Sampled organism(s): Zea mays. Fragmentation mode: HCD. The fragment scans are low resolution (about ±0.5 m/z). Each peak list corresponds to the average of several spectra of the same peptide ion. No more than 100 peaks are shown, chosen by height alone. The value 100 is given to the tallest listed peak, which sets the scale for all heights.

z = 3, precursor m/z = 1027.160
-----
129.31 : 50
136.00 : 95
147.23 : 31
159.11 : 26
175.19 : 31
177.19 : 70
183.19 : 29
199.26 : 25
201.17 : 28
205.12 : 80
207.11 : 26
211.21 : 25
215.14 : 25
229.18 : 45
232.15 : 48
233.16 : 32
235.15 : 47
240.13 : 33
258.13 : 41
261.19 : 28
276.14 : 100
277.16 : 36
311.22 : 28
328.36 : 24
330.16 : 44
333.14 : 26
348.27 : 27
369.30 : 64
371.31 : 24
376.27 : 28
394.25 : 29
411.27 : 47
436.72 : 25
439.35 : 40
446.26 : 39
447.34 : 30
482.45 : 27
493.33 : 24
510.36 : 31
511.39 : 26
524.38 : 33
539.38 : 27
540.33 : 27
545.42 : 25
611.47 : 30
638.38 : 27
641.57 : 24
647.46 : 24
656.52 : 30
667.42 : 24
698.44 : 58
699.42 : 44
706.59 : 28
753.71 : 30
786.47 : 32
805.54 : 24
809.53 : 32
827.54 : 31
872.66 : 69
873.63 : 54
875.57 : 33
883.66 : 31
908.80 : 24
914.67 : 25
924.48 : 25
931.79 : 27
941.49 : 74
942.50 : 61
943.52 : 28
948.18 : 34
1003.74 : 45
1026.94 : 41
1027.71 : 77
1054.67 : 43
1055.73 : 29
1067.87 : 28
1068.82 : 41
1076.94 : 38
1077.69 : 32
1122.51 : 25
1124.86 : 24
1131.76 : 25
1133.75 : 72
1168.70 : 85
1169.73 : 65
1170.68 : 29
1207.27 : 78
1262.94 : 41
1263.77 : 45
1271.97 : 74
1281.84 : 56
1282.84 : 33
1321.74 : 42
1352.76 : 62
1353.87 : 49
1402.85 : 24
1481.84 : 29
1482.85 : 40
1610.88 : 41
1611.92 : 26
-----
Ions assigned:
ion	m/z
immonium Y	136.00
y1	175.19
a2	177.19
b2	205.12
y2-NH3	215.14
y2	232.15
b3	276.14
y3	369.30
b4	439.35
y4	482.45
y5	611.47
y11++	641.57
b6	667.42
y6	698.44
y7	827.54
y8-NH3	924.48
y8	941.49
y9	1054.67
y9 M+1	1055.73
y19++	1076.94
y20-H2O++	1124.86
y20++	1133.75
y10	1168.70
y10 M+1	1169.73
y21++	1207.27
y22++	1271.97
y11	1281.84
y11 M+1	1282.84
y12	1352.76
y12 M+1	1353.87
y24++	1402.85
y13	1481.84
y14	1610.88
y14 M+1	1611.92
Proposed sequence: GFAYVEFLEQEGVQ[+0.9840]EALNLNESELHGR [tentative]; GFAYVEFLEQEGVQEALN[+0.9840]LNESELHGR [doubtful]; GFAYVEFLEQ[+0.9840]EGVQEALNLNESELHGR [doubtful]; GFAYVEFLEQEGVQEALNLN[+0.9840]ESELHGR [doubtful]